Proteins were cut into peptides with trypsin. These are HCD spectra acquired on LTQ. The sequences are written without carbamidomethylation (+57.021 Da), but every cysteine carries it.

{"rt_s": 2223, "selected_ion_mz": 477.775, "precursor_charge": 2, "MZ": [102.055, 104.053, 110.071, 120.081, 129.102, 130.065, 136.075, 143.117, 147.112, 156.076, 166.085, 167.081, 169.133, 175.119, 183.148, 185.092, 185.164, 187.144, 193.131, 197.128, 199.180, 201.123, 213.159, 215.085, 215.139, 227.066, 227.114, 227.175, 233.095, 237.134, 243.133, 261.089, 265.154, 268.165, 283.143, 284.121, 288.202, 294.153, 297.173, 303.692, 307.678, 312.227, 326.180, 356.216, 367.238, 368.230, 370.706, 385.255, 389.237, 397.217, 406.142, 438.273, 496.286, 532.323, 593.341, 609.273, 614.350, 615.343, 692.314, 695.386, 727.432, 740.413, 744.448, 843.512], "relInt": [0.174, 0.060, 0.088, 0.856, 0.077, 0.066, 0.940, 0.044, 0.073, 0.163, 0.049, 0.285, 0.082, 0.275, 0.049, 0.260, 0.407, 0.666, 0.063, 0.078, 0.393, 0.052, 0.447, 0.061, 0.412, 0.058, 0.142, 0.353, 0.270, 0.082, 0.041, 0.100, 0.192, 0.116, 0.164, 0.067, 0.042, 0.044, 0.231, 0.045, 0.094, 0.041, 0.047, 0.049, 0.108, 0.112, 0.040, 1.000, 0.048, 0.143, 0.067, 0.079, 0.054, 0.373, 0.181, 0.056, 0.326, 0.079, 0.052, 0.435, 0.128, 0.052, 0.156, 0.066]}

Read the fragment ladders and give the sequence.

The 2+ precursor ion, m/z 477.775, has neutral mass 953.535 Da.

The y ions, taken from the C-terminus, build up from water plus a proton (19.018):
y1 156.076: +137.058 = H
y2 227.114: +71.038 = A
y3 326.180: +99.066 = V
y4 397.217: +71.037 = A
y5 496.286: +99.069 = V
y6 593.341: +97.055 = P
y7 740.413: +147.072 = F
From the last y ion to the intact peptide (MH+): 214.13 = a gap that could be L/I + T

Partial sequence: [gap 214.13]FPVAVAH.

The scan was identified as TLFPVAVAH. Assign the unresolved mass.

Gap 214.13 -> TL (214.132)
Calculated mass 953.533 Da; observed 953.535 Da.

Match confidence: 0.99
Annotated peaks: 120.08 [imm(F)] | 187.14 [a_2] | 215.14 [b_2] | 297.17 [y_6++] | 593.34 [y_6] | 156.08 [y_1] | 397.22 [y_4] | 227.11 [y_2] | 268.17 [int PVA] | 110.07 [imm(H)] | 438.27 [int PVAVA] | 197.13 [b_2-H2O] | 496.29 [y_5] | 740.41 [y_7] | 326.18 [y_3] | 370.71 [y_7++]